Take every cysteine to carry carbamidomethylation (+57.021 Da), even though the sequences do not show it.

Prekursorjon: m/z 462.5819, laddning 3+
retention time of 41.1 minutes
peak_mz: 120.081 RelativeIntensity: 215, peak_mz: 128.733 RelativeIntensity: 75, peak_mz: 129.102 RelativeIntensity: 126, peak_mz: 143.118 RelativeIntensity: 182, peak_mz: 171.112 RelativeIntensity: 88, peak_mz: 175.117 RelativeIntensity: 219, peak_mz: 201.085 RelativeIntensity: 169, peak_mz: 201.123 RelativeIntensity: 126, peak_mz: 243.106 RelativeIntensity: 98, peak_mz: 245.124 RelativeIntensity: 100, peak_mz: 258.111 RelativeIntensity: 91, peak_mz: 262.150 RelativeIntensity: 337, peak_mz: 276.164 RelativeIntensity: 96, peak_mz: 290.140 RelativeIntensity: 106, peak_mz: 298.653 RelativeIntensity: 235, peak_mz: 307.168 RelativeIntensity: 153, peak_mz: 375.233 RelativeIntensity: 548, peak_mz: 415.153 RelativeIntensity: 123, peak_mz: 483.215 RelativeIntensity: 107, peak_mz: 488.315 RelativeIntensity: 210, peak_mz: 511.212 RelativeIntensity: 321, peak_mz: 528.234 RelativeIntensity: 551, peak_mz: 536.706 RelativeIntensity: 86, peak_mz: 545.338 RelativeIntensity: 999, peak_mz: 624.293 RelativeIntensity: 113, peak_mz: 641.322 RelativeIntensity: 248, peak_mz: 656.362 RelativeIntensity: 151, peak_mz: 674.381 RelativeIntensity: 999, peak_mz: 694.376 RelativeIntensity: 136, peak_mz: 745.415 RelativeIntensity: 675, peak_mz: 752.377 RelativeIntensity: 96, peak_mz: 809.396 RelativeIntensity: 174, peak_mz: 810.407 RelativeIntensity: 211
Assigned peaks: y1 +R (175.117), y2 +S (262.150), y3 +I (375.233), y4 +L (488.315), y5 +G (545.338), y6 +E (674.381), y7 +A (745.415), b2 +IG (171.112), b5 +DQN (528.234), b6 +I (641.322), y2-NH3 (245.124), y6-H2O (656.362), b5-NH3 (511.212), b6-NH3 (624.293), a2 (143.118), internal-AE (201.085), internal-IS (201.123), internal-QN (243.106), internal-GDQN (415.153)
Top hit: IGDQNIAEGLISR
Confidence: 90%
PTMs: none
Error: -5.2 ppm
Explained intensity: 77%
Protein: Staphylococcal nuclease domain-containing protein 1 (tsn-1, Q19328)
Protein positions: 441-453

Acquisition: The sample was sourced from Caenorhabditis elegans. Immunoprecipitation-mass spectrometry was used to identify protein components of PGL granules in heat-stressed Caenorhabditis elegans embryos. GFP::PGL-3 was pulled down with GFP-Trap beads from extracts of embryos grown at 26 °C and compared with a GFP-only control pull-down. Sample details: material: embryos; treatment: heat stress (26 °C); extract: GFP-Trap immunoprecipitation. Proteins were cut into peptides with trypsin. Note that the data were acquired on Orbitrap Exploris 480 with HCD fragmentation.